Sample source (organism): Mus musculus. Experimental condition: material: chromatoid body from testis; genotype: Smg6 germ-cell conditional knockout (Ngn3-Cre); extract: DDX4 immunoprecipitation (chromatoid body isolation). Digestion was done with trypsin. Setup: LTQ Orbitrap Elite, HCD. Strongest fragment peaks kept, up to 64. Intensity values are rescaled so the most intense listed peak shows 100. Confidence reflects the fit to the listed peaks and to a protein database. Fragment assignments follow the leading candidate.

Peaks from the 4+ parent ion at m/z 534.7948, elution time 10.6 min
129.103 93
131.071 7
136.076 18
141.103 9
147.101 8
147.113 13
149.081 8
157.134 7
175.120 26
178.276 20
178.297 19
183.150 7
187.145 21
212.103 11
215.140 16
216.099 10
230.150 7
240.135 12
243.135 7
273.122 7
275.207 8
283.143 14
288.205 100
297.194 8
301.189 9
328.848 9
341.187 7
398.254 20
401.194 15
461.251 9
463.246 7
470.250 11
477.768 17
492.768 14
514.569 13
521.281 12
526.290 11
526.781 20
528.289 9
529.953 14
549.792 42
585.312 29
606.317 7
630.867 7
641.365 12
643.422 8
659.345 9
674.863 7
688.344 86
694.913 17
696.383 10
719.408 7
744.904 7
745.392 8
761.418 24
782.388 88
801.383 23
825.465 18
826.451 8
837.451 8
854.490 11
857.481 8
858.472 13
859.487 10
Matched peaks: y8 = 688.344 | y13^2+ = 549.792 | y14^2+ = 585.312 | y1 = 175.120 | y18^2+ = 761.418 | y19^2+ = 825.465 | y11^2+ = 492.768 | internal-AGGP = 283.143 | y12^2+ = 521.281 | internal-PAA = 240.135 | internal-GGP = 212.103 | b9 = 854.490 | b2 = 216.099 | y11^3+ = 328.848 | b9-17 = 837.451 | internal-KPA = 297.194 | b3 = 273.122
Possible sequences: {"TNGLTKPAALAGGPAKPGGTGGSR": "probable, 90%"}
Formula: C90H154N30O30
Calculated mass: 2135.1447 Da
Precursor mass error: +2.5 ppm
Share of listed intensity explained: 30%
Bond coverage: 11 of 23
Protein match: Cullin-4A (Cul4a, Q3TCH7)
Location: 18-41
Order not shown by the fragments: T1-N2, L4-T5, P7-A9, P14-K16, P17-S23